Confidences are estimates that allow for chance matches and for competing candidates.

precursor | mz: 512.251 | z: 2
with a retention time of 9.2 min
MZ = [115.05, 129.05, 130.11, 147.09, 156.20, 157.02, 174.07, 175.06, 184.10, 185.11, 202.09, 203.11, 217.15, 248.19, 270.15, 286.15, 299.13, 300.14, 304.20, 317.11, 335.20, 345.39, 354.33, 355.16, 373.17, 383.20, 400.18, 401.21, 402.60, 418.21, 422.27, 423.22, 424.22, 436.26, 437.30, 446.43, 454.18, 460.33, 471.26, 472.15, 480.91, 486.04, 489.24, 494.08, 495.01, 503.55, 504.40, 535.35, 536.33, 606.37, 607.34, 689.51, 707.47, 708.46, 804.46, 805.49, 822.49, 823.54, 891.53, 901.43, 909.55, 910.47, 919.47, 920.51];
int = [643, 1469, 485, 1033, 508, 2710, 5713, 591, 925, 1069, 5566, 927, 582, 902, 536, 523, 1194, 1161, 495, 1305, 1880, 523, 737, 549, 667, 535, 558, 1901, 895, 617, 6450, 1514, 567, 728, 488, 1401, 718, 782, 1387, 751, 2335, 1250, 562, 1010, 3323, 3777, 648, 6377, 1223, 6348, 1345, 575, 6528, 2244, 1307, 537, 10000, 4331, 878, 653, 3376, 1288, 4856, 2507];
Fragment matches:
  147.09 y1+
  248.19 y2+
  335.20 y3+
  422.27 y4+
  535.35 y5+
  606.37 y6+
  707.47 y7+
  354.33 y7++
  822.49 y8+
  909.55 y9+
  202.09 b2+
  317.11 b3+
  418.21 b4+
  489.24 b5+
  129.05 y1-H2O+
  804.46 y8-H2O+
  891.53 y9-H2O+
  446.43 y9-H2O++
  184.10 b2-H2O+
  185.11 b2-NH3+
  299.13 b3-H2O+
  400.18 b4-H2O+
  401.21 b4-NH3+
  471.26 b5-H2O+
  174.07 a2+
  503.55 prec-H2O++
  423.22 y4+ M+1
  536.33 y5+ M+1
  607.34 y6+ M+1
  708.46 y7+ M+1
  823.54 y8+ M+1
  910.47 y9+ M+1
Candidate: NSDTAISSTK
Match probability: 99%
Formula: C40H70N12O19 | Monoisotopic mass: 1022.4880 Da | Matched intensity: 71% | Bond coverage: 9 of 9 | Organism: Ruminiclostridium cellulolyticum | Measured neutral mass: 1022.487 Da

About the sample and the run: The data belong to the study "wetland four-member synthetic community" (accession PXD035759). Sample details: organism: Ruminiclostridium cellulolyticum + Desulfovibrio vulgaris + Methanospirillum hungatei + Methanosaeta concilii; strain: H10 + Hildenborough + JF-1 + GP6; material: cells (quad-culture cell pellet); medium: modified VM medium with 10 g/L cellulose. Digested with trypsin. Spectra were recorded on LTQ Orbitrap Elite using HCD fragmentation. Fragments were measured at unit resolution, so match them within 0.5 m/z.